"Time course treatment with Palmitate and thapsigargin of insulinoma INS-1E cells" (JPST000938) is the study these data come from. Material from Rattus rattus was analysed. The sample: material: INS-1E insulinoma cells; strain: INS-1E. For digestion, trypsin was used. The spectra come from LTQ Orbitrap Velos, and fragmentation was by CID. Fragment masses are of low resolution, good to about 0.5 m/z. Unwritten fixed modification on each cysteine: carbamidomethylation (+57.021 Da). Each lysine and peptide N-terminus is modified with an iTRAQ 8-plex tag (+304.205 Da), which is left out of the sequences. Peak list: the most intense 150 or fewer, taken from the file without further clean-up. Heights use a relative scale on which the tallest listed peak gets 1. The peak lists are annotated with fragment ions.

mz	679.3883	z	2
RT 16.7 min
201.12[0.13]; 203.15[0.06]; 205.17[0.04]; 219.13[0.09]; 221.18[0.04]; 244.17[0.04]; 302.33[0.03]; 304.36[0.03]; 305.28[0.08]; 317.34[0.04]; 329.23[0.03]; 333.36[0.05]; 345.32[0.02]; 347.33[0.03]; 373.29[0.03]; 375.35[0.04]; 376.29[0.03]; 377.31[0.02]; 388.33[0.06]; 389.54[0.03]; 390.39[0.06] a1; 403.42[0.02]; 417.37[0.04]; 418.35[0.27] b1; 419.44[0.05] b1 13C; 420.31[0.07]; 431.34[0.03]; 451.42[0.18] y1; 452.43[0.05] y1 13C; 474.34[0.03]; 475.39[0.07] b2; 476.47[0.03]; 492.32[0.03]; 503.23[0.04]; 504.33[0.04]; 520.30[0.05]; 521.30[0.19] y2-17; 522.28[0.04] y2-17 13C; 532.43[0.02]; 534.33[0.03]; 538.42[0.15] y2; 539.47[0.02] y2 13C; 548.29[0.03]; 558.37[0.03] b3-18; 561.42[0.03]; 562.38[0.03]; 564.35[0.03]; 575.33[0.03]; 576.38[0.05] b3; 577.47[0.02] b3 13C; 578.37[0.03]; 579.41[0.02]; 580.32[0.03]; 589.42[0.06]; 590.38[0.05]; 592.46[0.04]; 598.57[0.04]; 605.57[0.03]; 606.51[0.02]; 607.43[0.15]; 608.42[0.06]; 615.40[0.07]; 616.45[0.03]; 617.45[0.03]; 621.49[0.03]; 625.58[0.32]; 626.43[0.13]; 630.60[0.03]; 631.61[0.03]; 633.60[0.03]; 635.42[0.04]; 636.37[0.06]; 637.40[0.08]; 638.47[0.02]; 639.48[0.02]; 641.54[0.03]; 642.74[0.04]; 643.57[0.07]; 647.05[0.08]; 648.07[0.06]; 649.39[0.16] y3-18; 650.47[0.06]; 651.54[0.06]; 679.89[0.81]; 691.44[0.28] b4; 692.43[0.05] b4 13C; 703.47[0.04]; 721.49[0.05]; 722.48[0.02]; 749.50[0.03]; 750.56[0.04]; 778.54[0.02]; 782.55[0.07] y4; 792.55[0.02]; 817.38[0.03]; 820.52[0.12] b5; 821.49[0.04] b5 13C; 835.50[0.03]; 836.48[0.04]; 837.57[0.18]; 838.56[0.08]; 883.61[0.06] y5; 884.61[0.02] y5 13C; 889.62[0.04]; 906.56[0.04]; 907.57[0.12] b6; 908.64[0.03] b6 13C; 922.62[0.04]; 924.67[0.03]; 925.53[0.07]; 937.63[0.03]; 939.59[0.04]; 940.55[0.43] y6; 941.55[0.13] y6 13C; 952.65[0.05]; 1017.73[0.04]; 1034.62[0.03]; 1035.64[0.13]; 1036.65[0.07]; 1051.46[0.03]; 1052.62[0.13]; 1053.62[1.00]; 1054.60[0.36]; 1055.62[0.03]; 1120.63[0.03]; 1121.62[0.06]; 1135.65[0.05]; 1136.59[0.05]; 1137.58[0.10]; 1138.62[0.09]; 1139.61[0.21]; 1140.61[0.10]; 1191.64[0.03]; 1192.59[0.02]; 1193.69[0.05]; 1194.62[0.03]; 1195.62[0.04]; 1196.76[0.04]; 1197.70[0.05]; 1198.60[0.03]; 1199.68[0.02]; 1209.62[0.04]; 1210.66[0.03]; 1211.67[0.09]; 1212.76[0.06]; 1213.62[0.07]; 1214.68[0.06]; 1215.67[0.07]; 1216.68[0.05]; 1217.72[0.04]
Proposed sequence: LGTDESK
Posterior probability: 98%
Elemental formula: C44[13C]14H100N14[15N]2O20
Theoretical neutral mass: 1356.7710 Da
Precursor error: -6.6 ppm
Cleavages seen: 6 of 6
Residues the ladder does not order: none